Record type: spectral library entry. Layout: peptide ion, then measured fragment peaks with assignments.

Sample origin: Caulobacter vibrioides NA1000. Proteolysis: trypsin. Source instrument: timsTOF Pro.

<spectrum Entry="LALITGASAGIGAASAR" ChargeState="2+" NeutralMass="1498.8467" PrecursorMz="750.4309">
<m_z>266.111 283.088 298.213 299.214 325.190 335.171 343.198 351.138 358.218 368.256 381.256 381.903 399.263 412.296 414.237 438.275 442.146 457.203 508.284 509.312 512.347 527.324 532.274 532.290 545.286 546.781 570.369 573.369 601.823 602.831 613.424 614.821 640.398 645.381 649.375 650.370 658.362 663.879 668.330 668.379 680.338 685.384 702.389 727.432 768.465 773.447 774.430 780.398 780.461 806.400 860.462 860.492 880.506 899.420 931.498 932.473 988.497 988.526 992.507 1045.564 1089.557 1089.608 1203.645 1499.738</m_z>
<i>95 65 210 252 64 67 77 61 76 67 142 65 111 70 133 69 70 61 67 69 227 225 101 390 83 76 69 80 99 116 69 161 81 151 122 94 77 88 75 67 67 156 704 113 67 226 209 74 233 123 393 125 76 74 151 78 302 739 74 142 1000 129 159 423</i>
<ion>"" "" "b3" "" "" "" "internal ITGA" "" "" "" "" "" "internal ALIT" "" "" "" "" "" "" "" "b5" "" "" "y6" "y13^2" "" "" "" "y14^2" "" "" "" "b7" "" "y15-H2O^2" "" "y15^2" "" "" "" "" "y16-NH3^2" "y8" "b8" "" "" "" "" "b9-H2O" "" "y10" "" "" "" "y11" "" "" "y12" "" "" "y13" "" "" ""</ion>
</spectrum>
Estimated confidence: 0.99

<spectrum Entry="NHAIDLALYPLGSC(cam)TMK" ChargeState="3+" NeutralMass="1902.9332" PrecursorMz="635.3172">
<m_z>252.110 306.122 323.145 368.198 379.206 416.215 418.124 436.232 437.237 448.214 494.187 498.204 499.305 505.944 506.767 528.743 534.256 535.233 541.248 541.351 551.261 562.222 608.253 608.281 621.254 622.312 623.296 626.262 629.292 632.251 646.325 664.344 665.277 683.281 691.382 707.384 735.375 735.408 738.365 772.694 786.409 796.368 821.465 831.438 843.345 848.463 852.032 861.924 875.419 877.410 878.400 893.425 896.411 898.427 906.763 943.492 948.968 953.867 957.416 993.518 999.439 1007.028 1011.505 1058.475</m_z>
<i>48 56 91 129 71 69 56 47 90 58 55 97 47 90 72 90 53 49 60 56 261 58 130 55 53 73 94 143 71 57 51 256 81 356 68 124 676 49 52 70 52 397 54 78 56 716 52 69 119 67 119 1000 49 46 49 46 55 69 53 93 68 56 53 51</i>
<ion>"b2" "b3-NH3" "b3" "b7^2" "y3" "b8-NH3^2" "" "b4" "" "" "" "" "" "" "" "y9^2" "" "" "" "" "b5" "" "y5-H2O" "" "" "" "" "y5" "" "" "b6-H2O" "b6" "y6-H2O" "y6" "" "a7" "b7" "" "" "" "" "y7" "" "b8-NH3" "" "b8" "" "" "y8-H2O" "" "" "y8" "" "" "" "" "" "" "" "b9-H2O" "" "" "" ""</ion>
</spectrum>
Estimated confidence: 0.99